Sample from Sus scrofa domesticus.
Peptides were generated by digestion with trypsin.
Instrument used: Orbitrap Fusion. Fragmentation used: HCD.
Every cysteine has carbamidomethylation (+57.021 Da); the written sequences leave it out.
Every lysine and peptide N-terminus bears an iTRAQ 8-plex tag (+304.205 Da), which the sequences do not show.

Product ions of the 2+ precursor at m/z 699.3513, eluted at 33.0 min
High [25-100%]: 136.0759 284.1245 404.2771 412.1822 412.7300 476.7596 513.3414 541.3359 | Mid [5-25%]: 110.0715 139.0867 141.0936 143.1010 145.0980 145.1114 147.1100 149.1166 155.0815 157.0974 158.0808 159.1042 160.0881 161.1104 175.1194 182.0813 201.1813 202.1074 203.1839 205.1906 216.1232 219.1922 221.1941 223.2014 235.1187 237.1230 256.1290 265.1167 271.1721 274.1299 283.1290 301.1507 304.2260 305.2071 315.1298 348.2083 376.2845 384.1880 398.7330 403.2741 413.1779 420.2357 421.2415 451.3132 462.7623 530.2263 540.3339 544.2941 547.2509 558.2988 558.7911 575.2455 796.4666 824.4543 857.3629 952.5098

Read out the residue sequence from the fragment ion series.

The uncharged mass of the precursor at m/z 699.3513 (2+) is 1396.688 Da.

From the C-terminus, the y series, with water plus one proton (19.018) as its origin:
y1 182.0813: +163.0635 = Y
y2 283.1290: +101.0477 = T
y(n) 857.3629: +574.2339 = an unread stretch
Gap between the last y ion and the whole peptide (MH+): 540.33 = a gap consistent with H + V, after taking off the terminal +304.21

b series (read from the N-terminus; start 1.007, a proton):
b1 404.2771: +403.2698 = V with the terminal +304.21
b2 541.3359: +137.0588 = H
b(n) 824.4543: +283.1184 = a gap consistent with P + W
b(n) 952.5098: +128.0555 = Q
Taking water and the last b ion from MH+ leaves 427.17 = an unread stretch

Across the two ladders, b 952.5098 to the complement of y 283.1290: 163.06 = Y

Reading, N- to C-terminus: VH<gap 283.1184>QYTY (unresolved stretches are given as masses).

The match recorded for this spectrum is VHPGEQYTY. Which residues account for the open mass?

- PGE: calculated 283.117, observed 283.1184
Its calculated mass is 1396.693 Da, and the precursor gives 1396.688.

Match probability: 0.99
Identified fragments: 182.0813 (y1) | 283.1290 (y2) | 857.3629 (y7) | 404.2771 (b1) | 541.3359 (b2) | 348.2083 (b4^2+) | 824.4543 (b5) | 412.7300 (b5^2+) | 952.5098 (b6) | 476.7596 (b6^2+) | 558.2988 (b7^2+) | 265.1167 (y2-18) | 376.2845 (a1) | 513.3414 (a2) | 155.0815 (int PG) | 235.1187 (int HP) | 284.1245 (int PGE) | 315.1298 (int GEQ) | 412.1822 (int PGEQ) | 575.2455 (int PGEQY) | 110.0715 (H immonium) | 136.0759 (Y immonium)